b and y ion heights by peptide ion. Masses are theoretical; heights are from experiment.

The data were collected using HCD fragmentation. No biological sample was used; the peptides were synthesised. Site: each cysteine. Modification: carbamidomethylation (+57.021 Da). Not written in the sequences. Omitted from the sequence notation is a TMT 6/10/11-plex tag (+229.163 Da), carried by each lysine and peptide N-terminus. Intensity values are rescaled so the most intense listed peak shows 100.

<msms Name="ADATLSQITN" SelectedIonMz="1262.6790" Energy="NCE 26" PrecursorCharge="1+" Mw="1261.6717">
<mz>301.21 416.23 487.27 588.32 701.40 788.44 916.49 1029.58 1130.63</mz>
<intensity>4 17 10 20 36 28 64 100 55</intensity>
<ion>"b1" "b2" "b3" "b4" "b5" "b6" "b7" "b8" "b9"</ion>
</msms>

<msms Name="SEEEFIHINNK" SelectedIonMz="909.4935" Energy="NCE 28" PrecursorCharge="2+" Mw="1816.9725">
<mz>317.20 376.28 446.24 490.32 575.29 604.36 704.33 717.45 851.40 854.50 964.48 967.59 1101.54 1114.66 1214.63 1243.70 1328.67 1372.74 1442.71</mz>
<intensity>9 22 23 24 22 77 34 50 58 100 85 26 39 18 34 11 11 13 9</intensity>
<ion>"b1" "y1" "b2" "y2" "b3" "y3" "b4" "y4" "b5" "y5" "b6" "y6" "b7" "y7" "b8" "y8" "b9" "y9" "b10"</ion>
</msms>

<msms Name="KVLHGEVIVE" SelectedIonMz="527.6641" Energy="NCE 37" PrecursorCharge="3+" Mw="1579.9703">
<mz>148.06 247.13 343.75 400.29 468.82 497.33 561.86 587.43 611.39 667.93 686.50 799.58</mz>
<intensity>11 8 2 10 14 12 100 2 40 5 1 2</intensity>
<ion>"y1" "y2" "b2(2+)" "b3(2+)" "b4(2+)" "b5(2+)" "b6(2+)" "b1" "b7(2+)" "b8(2+)" "b2" "b3"</ion>
</msms>